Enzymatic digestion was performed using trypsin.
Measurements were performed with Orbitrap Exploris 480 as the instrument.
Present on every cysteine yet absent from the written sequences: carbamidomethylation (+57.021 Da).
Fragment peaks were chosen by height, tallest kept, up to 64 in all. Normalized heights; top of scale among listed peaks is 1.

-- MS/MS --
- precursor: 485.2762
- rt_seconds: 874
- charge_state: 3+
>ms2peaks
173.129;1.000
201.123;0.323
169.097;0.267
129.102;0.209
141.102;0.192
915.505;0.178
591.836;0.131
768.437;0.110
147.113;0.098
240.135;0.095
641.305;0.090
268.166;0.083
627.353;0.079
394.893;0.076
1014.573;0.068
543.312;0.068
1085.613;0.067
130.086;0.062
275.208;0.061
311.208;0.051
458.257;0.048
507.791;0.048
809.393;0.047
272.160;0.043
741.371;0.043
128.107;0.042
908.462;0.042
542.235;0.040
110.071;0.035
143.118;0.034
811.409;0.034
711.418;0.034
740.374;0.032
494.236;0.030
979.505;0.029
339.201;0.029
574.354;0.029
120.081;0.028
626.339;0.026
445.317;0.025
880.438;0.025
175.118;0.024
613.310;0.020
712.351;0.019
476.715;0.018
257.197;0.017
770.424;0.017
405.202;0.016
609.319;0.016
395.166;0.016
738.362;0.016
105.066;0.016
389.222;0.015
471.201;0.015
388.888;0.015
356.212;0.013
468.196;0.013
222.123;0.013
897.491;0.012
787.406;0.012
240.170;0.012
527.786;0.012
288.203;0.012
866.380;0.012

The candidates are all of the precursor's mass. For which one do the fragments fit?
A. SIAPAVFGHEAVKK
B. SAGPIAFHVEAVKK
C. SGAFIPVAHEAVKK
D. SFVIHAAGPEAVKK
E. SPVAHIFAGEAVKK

A: SIAPAVFGHEAVKK. The matched b and y ions number 17 for A, 4 for B, 6 for C, 4 for D and 4 for E.

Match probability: 99%
Peaks accounted for: y1 (147.113), y2 (275.208), y4 (445.317), y5 (574.354), y6 (711.418), y6 2+ (356.212), y7 (768.437), y8 (915.505), y8 2+ (458.257), y9 (1014.573), y9 2+ (507.791), y10 (1085.613), y10 2+ (543.312), y11 2+ (591.836), y11 3+ (394.893), y12 2+ (627.353), b2 (201.123), b3 (272.160), y1-H2O (129.102), y1-NH3 (130.086), y2-H2O (257.197), y8-H2O (897.491), a2 (173.129), int AP-CO (141.102), int AP (169.097), int APA (240.135), int PAV (268.166), int APAV (339.201), int GHEA (395.166), int FGHE (471.201), int PAVFGH (609.319), H immonium (110.071), F immonium (120.081)